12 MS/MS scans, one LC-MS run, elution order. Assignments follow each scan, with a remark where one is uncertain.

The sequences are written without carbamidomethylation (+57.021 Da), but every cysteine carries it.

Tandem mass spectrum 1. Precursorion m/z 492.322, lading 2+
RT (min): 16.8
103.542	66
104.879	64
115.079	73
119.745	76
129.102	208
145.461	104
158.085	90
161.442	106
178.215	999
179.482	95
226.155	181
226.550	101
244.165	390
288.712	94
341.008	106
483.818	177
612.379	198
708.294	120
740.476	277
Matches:
1. K[GG]AKVAKPK (0.60)
2. KAK[GG]VAKPK (0.25)
3. none of these (0.15)
Positional isomers that this scan does not fully resolve.
Source protein: Histone H1.2 (H1-2, P16403)
Fragment assignments, assuming the first: 129.102 -> y1-18 | 226.155 -> y2-18 | 244.165 -> y2 | 483.818 -> parent-17^2 | 612.379 -> b5 | 740.476 -> b6

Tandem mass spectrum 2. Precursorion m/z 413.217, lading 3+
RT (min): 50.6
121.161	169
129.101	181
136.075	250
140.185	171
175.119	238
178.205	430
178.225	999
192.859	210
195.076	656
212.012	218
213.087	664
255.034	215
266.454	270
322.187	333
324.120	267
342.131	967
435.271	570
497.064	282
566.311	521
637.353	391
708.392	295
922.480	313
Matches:
1. ASEK[GG]AAMLFR (0.99)
Bond coverage: 6 of 9 | Source protein: Phosphoinositide 3-kinase regulatory subunit 4 (PIK3R4, Q99570)
Fragment assignments: 175.119 -> y1 | 322.187 -> y2 | 435.271 -> y3 | 566.311 -> y4 | 637.353 -> y5 | 708.392 -> y6

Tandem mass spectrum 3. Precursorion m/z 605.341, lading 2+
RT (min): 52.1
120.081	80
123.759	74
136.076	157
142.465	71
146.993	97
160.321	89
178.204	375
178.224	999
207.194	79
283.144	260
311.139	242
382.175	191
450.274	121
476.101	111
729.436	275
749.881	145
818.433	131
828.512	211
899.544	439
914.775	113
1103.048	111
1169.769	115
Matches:
1. FYAVQK[GG]LAR (0.90)
Bond coverage: 3 of 8 | Source protein: MICOS complex subunit MIC60 (IMMT, Q16891)
Fragment assignments: 120.081 -> immonium F | 136.076 -> immonium Y | 283.144 -> a2 | 311.139 -> b2 | 382.175 -> b3 | 450.274 -> y7^2 | 729.436 -> y5 | 828.512 -> y6 | 899.544 -> y7

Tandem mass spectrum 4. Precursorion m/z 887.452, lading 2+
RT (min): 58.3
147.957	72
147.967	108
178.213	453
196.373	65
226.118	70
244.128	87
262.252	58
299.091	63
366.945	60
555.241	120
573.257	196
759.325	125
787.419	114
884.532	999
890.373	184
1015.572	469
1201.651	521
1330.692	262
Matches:
1. AEDKEWMPVTK[GG]LGR (0.90)
Bond coverage: 5 of 13 | Source protein: Small ribosomal subunit protein uS5 (RPS2, P15880)
Fragment assignments: 244.128 -> int(DK) | 555.241 -> b5-18 | 573.257 -> b5 | 759.325 -> b6 | 787.419 -> y12^2 | 884.532 -> y7 | 890.373 -> b7 | 1015.572 -> y8 | 1201.651 -> y9 | 1330.692 -> y10

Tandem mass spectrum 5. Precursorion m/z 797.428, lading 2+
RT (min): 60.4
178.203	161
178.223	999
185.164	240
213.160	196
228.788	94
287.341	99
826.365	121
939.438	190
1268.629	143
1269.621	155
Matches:
1. LVLSK[GG]LYEEGSNK (0.90)
Bond coverage: 4 of 12 | Source protein: Proteasome subunit alpha type-3 (PSMA3, P25788)
Fragment assignments: 185.164 -> a2 | 213.160 -> b2 | 826.365 -> y7 | 939.438 -> y8 | 1268.629 -> y10 | 1269.621 -> y10 M+1

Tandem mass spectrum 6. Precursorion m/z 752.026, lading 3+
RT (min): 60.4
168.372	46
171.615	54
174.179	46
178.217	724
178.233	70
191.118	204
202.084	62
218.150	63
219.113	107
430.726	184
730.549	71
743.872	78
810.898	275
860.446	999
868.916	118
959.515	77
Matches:
1. AFNSVDPTFDNSVPSK[GG]SEAK (0.85)
2. none of these (0.15)
Bond coverage: 5 of 19 | Source protein: DnaJ homolog subfamily C member 2 (DNAJC2, Q99543)
Fragment assignments: 191.118 -> a2 | 202.084 -> int(NS) | 218.150 -> y2 | 219.113 -> b2 | 430.726 -> y7^2 | 810.898 -> y14^2 | 860.446 -> y7 | 959.515 -> y8

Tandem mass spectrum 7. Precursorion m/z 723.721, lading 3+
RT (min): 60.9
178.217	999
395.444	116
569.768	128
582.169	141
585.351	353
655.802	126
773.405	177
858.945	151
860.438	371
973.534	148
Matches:
1. VKPQPPLSDAYLSGMPAK[GG]R (0.90)
Bond coverage: 5 of 18 | Source protein: Large proline-rich protein BAG6 (BAG6, P46379)
Fragment assignments: 585.351 -> y4 | 773.405 -> y6 | 858.945 -> y15^2 | 860.438 -> y7 | 973.534 -> y8

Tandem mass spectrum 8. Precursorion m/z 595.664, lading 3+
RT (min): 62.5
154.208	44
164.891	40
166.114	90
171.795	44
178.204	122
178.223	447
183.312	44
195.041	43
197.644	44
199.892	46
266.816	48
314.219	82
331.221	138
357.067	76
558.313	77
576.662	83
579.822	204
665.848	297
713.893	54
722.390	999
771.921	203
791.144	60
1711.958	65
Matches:
1. K[GG]VLGDLIFNQPDRR (0.90)
Bond coverage: 5 of 13 | Source protein: Dephospho-CoA kinase domain-containing protein (DCAKD, Q8WVC6)
Fragment assignments: 166.114 -> y2^2 | 314.219 -> a2 | 331.221 -> y2 | 579.822 -> y9^2 | 665.848 -> y11^2 | 722.390 -> y12^2 | 771.921 -> y13^2

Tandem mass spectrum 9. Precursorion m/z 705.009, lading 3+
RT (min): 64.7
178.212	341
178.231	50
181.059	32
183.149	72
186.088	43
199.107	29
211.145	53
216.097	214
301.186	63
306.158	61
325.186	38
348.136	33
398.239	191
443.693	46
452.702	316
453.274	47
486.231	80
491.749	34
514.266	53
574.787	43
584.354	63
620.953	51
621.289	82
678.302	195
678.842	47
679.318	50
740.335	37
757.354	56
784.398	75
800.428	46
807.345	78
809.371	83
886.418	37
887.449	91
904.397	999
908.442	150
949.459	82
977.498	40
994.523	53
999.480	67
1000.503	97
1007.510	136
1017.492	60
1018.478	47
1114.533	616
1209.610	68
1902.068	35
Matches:
1. SQGQLNEK[GG]PLPEGWEMR (0.99)
Bond coverage: 10 of 16 | Source protein: E3 ubiquitin-protein ligase Itchy homolog (ITCH, Q96J02)
Fragment assignments: 183.149 -> int(PL-28) | 186.088 -> int(QG) | 211.145 -> int(PL) | 216.097 -> b2 | 306.158 -> y2 | 443.693 -> y7-18^2 | 452.702 -> y7^2 | 486.231 -> int(NEK[GG]) | 514.266 -> b5 | 621.289 -> y4 | 678.302 -> y5 | 678.842 -> y10^2 | 740.335 -> b7-17 | 757.354 -> b7 | 807.345 -> y6 | 904.397 -> y7 | 949.459 -> y15^2 | 999.480 -> b8 | 1017.492 -> y8 | 1114.533 -> y9 | 1209.610 -> b10

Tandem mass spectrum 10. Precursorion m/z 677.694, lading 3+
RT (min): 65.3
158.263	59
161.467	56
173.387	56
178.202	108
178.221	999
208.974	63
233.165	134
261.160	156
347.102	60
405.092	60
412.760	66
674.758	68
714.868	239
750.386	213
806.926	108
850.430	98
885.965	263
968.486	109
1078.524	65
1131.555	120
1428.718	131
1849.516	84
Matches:
1. IFASIAPSIYGHEDIK[GG]R (0.90)
Bond coverage: 7 of 16 | Source protein: DNA replication licensing factor MCM2 (MCM2, P49736)
Fragment assignments: 233.165 -> a2 | 261.160 -> b2 | 714.868 -> y11^2 | 750.386 -> y12^2 | 806.926 -> y13^2 | 850.430 -> y14^2 | 885.965 -> y15^2 | 968.486 -> y7 | 1131.555 -> y8 | 1428.718 -> y11

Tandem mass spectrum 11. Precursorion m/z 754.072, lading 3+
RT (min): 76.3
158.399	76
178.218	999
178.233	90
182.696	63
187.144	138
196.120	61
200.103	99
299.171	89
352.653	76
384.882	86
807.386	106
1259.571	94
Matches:
1. AQVLMLTGK[GG]ALNVTPDYSPK (0.55)
2. none of these (0.45)
Fragment assignments: 200.103 -> b2 | 299.171 -> b3 | 807.386 -> y7

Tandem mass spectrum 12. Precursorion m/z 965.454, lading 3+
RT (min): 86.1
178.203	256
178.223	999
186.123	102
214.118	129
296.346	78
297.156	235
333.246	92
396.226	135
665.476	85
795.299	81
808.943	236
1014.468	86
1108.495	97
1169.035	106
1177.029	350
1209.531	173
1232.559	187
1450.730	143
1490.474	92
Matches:
1. NVTVQPDDPISFMQLTAK[GG]NEMNCK (0.60)
2. none of these (0.40)
Fragment assignments: 186.123 -> a2 | 214.118 -> b2 | 297.156 -> b3-18 | 396.226 -> b4-18 | 1108.495 -> y8 | 1177.029 -> y19^2 | 1209.531 -> y9 | 1232.559 -> y20-17^2

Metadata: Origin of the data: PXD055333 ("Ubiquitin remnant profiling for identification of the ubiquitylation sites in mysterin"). Biological source: Homo sapiens. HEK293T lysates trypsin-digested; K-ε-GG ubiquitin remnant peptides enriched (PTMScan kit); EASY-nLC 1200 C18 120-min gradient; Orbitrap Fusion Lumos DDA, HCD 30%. Experimental condition: strain: HEK293T; material: cells; extract: K-ε-GG ubiquitin remnant peptide enrichment. The digesting enzyme was trypsin. Spectra were recorded on Orbitrap Fusion Lumos using HCD fragmentation.